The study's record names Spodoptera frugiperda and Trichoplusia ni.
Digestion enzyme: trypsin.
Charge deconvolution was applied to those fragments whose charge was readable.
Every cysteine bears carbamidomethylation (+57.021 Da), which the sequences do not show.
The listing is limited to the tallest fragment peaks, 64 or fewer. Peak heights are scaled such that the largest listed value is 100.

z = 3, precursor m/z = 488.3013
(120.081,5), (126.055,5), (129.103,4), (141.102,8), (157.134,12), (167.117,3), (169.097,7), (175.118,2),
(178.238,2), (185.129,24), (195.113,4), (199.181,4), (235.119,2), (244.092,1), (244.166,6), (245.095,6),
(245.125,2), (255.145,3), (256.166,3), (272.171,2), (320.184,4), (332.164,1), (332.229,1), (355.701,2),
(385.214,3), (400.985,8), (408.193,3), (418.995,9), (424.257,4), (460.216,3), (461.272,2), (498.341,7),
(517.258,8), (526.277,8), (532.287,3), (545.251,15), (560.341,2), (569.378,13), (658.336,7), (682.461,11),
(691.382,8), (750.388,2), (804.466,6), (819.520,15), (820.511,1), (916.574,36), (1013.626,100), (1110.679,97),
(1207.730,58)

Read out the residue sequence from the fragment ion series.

The 3+ precursor at m/z 488.3013 corresponds to a neutral mass of 1461.882 Da.

y series, read from the C-terminus, beginning at water plus a proton (19.018):
y1 175.118: +156.100 = R
y2 272.171: +97.053 = P
y4 498.341: +226.170 = maybe L/I + L/I
y5 569.378: +71.037 = A
y6 682.461: +113.083 = L/I
y7 819.520: +137.059 = H
y8 916.574: +97.054 = P
y9 1013.626: +97.052 = P
y10 1110.679: +97.053 = P
y11 1207.730: +97.051 = P
What is left from the last y ion to MH+: 255.16 = perhaps R + V (order unknown)

b fragments, read from the N-terminus, starting with one proton (1.007):
b2 185.129: +184.122 = perhaps A + L/I (order unknown)
b3 256.166: +71.037 = A

From these steps alone: [184.122 Da]APPPPHLA[226.170 Da]PR. L stands for leucine or isoleucine, which have the same mass.

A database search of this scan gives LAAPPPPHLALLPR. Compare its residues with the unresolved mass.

The gap of 184.122 is LA, calculated 184.121.
The gap of 226.170 is LL, calculated 226.168.
The whole peptide comes to 1461.882 Da, against 1461.882 measured.

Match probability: 0.99
Assigned peaks:
141.102: int(AP-CO)
157.134: a2
167.117: b2-H2O
169.097: int(AP)
175.118: y1
185.129: b2
195.113: int(PP)
235.119: int(PH)
255.145: y2-NH3
256.166: b3
272.171: y2
498.341: y4
526.277: int(PPPPH)
569.378: y5
682.461: y6
819.520: y7
916.574: y8
1013.626: y9
1110.679: y10
1207.730: y11